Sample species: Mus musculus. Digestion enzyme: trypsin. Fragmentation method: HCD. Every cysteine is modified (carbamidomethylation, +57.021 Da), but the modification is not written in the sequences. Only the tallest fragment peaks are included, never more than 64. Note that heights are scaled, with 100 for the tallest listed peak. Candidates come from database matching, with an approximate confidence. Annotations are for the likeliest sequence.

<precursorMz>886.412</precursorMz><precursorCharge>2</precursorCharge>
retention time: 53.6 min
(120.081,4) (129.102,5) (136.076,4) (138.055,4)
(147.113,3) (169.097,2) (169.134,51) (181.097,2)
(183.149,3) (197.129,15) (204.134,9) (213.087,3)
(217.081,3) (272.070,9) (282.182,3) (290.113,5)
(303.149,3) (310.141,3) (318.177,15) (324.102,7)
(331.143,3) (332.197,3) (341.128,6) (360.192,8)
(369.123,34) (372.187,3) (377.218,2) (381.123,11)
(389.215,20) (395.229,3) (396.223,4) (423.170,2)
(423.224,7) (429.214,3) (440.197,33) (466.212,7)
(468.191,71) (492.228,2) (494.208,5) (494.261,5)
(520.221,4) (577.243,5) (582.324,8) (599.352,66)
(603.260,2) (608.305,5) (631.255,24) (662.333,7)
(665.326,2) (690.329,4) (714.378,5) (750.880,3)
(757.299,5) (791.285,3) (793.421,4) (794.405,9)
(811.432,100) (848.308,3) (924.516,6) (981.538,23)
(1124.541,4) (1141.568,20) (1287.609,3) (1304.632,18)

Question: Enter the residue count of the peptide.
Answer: Peptide length = 16 residues.

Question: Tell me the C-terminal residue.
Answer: Lysine, i.e. K.

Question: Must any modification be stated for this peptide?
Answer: Yes, it is modified: ammonia loss on Q2.

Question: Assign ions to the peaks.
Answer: y1 +K (147.113), y2 +G (204.134), y3 +N (318.177), y4 +A (389.215), y6 +PI (599.352), y7 +D (714.378), y8 +P (811.432), y9 +I (924.516), y10 +G (981.538), y11 +C (1141.568), y12 +Y (1304.632), y14²⁺ +PV (750.880), b2 +CQ[Ammonia-loss] (272.070), b3 +P (369.123), b4 +V (468.191), b5 +Y (631.255), b6 +C (791.285), b7 +G (848.308), y1-H2O (129.102), y4-NH3 (372.187), y6-NH3 (582.324), y8-H2O (793.421), y8-NH3 (794.405), y11-NH3 (1124.541), y12-NH3 (1287.609), a3 (341.128), a4 (440.197), a5 (603.260), int PV-CO (169.134), int PV (197.129), int PD (213.087), int PIA (282.182), int PDP (310.141), int YC (324.102), int CGI (331.143), int PVY (360.192), int YCG (381.123), int PIAN (396.223), int VYC (423.170), int IPDP (423.224), int YCGI (494.208), int PDPIA (494.261), int PVYC (520.221), int PVYCG (577.243), int PDPIAN (608.305), int PVYCGI (690.329), imm(Y) (136.076)

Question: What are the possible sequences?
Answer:
1. CQ[Ammonia-loss]PVYCGIPDPIANGK | 90%

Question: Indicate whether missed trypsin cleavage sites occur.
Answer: It has none.

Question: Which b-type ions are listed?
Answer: b2, b3, b4, b5, b6 and b7.